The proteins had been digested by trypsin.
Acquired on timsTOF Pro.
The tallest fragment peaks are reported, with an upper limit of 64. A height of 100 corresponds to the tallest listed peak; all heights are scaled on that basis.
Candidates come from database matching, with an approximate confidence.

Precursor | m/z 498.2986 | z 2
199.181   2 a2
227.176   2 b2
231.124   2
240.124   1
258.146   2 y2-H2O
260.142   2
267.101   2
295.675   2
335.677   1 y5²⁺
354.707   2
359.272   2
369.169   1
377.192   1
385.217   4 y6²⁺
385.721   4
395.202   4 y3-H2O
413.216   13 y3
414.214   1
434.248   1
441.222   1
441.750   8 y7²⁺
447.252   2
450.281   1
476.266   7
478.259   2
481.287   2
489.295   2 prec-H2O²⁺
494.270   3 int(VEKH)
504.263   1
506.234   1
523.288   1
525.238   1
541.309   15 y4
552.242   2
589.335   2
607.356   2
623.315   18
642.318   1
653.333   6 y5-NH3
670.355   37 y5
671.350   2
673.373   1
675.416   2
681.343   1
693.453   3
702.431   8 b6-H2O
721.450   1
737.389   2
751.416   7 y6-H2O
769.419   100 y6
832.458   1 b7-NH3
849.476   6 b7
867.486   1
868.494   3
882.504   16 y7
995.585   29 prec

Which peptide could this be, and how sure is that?
LIVEKHEK
Estimated confidence: 99%

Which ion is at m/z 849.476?
Identity of m/z 849.476: b7 - the first 7 residues (LIVEKHE), charge 1+.

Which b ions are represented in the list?
b2 and b7.

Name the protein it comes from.
Pseudouridine synthase (Q8RIU2), residues 57 to 64; the same sequence is also encoded elsewhere (other genes: 2).